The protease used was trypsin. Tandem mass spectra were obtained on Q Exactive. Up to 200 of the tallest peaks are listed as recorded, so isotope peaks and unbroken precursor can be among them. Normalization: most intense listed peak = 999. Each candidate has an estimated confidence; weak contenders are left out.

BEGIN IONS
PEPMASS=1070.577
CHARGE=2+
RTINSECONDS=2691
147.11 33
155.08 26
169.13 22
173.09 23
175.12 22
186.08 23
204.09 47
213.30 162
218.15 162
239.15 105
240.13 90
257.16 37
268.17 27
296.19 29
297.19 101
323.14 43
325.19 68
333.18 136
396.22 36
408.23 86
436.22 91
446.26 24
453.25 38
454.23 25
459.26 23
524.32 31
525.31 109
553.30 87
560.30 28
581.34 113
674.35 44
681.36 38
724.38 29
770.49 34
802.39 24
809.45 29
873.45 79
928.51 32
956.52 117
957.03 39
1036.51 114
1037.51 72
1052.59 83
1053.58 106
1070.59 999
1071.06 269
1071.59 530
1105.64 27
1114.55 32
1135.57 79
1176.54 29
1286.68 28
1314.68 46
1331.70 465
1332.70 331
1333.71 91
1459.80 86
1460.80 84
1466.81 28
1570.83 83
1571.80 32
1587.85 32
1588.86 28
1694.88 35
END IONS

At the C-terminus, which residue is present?
K, that is, lysine.

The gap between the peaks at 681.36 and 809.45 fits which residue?
A difference of 128.09 is observed; it matches lysine (K), residue mass 128.09.

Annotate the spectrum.
147.11 [y1], 218.15 [y2], 333.18 [y3], 446.26 [y4], 560.30 [y5], 674.35 [y6], 802.39 [y7], 873.45 [y8], 1036.51 [y9], 1135.57 [y10], 1331.70 [y12], 1459.80 [y13], 1587.85 [y14], 956.52 [y18++], 553.30 [b6], 681.36 [b7], 809.45 [b8], 1466.81 [b14], 1694.88 [b16], 1314.68 [y12-NH3], 1570.83 [y14-NH3], 525.31 [a6], 155.08 [internal-GP], 257.16 [internal-QK], 268.17 [internal-PGI], 325.19 [internal-GPGI], 396.22 [internal-PGIQ], 459.26 [internal-PVVY], 524.32 [internal-PGIQK], 957.03 [y18++ 13C], 1037.51 [y9 13C], 1332.70 [y12 13C], 1333.71 [y12 13C2], 1460.80 [y13 13C], 1588.86 [y14 13C]

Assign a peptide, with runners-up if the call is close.
VEGPGIQKPVVYAQNNIDAK [99%]

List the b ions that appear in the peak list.
b6, b7, b8, b14 and b16.

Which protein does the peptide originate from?
Transglutaminase-like domain-containing protein (DPMN_092278, A0A9D4L232), residues 712 to 731.

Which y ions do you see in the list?
y1, y2, y3, y4, y5, y6, y7, y8, y9, y10, y12, y13, y14 and y18.

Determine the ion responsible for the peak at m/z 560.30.
Identity of m/z 560.30: y5 - the last 5 residues (NIDAK), charge 1+.